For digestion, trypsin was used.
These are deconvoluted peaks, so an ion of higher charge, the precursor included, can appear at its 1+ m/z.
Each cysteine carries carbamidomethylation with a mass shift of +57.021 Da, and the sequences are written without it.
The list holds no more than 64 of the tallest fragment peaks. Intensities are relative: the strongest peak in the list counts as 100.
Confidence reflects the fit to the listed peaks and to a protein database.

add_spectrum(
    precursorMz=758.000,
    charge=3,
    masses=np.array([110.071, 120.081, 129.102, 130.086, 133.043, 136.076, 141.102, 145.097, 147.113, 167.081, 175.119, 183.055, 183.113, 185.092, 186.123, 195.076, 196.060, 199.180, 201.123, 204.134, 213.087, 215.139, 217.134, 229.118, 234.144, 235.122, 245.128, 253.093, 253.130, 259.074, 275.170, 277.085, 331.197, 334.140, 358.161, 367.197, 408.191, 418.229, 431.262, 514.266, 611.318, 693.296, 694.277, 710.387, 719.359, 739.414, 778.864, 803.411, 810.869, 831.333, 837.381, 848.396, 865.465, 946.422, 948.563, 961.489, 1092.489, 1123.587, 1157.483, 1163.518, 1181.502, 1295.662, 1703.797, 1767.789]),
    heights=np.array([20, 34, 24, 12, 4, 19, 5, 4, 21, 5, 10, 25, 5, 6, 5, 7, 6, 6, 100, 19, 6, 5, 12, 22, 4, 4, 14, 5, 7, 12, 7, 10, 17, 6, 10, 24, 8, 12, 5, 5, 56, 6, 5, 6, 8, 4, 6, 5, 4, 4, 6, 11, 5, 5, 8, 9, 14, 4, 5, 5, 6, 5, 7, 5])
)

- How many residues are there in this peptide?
  Residue count: 18.

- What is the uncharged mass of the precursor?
  The value is 2270.978 Da, the product of (m/z − 1.00728) and 3.

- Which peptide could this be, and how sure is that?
  DIEM[Oxidation]FSM[Oxidation]CEHHLVPFYGK (secure)

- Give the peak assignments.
  201.123 is a2; 611.318 is y5; 120.081 is imm. F; 367.197 is y3; 129.102 is y1-H2O; 229.118 is b2; 147.113 is y1; 110.071 is imm. H; 204.134 is y2; 136.076 is imm. Y; 245.128 is internal PF; 217.134 is internal PF-CO; 130.086 is y1-NH3; 259.074 is internal EM[Oxidation]-H2O; 358.161 is b3; 277.085 is internal EM[Oxidation]; 408.191 is internal PFY; 1703.797 is y14-CH4SO; 778.864 is y13-CH4SO^2; 710.387 is y6; 514.266 is y4; 186.123 is y2-H2O; 1767.789 is y14; 133.043 is imm. C(cam); 831.333 is b13^2; 810.869 is y13^2